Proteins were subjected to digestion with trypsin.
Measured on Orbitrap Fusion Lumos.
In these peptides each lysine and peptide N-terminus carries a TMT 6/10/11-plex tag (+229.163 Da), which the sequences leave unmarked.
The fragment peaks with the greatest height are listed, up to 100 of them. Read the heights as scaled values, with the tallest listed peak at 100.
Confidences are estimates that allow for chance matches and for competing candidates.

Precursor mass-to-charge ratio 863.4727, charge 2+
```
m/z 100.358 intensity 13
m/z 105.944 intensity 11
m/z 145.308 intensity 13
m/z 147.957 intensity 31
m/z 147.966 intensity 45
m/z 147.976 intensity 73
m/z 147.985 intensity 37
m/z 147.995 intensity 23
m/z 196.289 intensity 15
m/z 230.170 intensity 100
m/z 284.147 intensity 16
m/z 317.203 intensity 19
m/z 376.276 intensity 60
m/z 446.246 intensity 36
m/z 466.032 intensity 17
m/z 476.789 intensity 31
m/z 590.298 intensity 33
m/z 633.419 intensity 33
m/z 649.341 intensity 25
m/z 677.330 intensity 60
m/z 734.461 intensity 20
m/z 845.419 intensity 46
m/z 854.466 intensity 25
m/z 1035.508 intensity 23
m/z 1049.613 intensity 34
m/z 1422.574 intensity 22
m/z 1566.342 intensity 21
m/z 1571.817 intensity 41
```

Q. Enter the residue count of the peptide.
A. Its length is 13 residues.

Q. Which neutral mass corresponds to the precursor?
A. 1724.931 Da. Working: subtract the proton mass 1.00728 from the m/z, then multiply by 2.

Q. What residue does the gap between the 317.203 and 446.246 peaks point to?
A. gap=129.043; residue=glutamate (E); residue mass=129.043

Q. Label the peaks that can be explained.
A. 376.276 (y1 +K); 633.419 (y4 +ASV); 734.461 (y5 +T); 476.789 (y7(2+) +AF); 1049.613 (y8 +P); 317.203 (b1 +S); 446.246 (b2 +E); 590.298 (b4 +GS); 677.330 (b5 +S); 845.419 (b7 +PA); 854.466 (precursor-H2O(2+)); 230.170 (whole tag)

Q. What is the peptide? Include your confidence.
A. SEGSSPAFTASVK, probability 0.99

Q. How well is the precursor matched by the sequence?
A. Error in ppm: -2.4 (calculated m/z 863.4748).

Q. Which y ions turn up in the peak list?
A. y1, y4, y5, y7 and y8.

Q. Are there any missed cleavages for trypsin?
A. None were missed.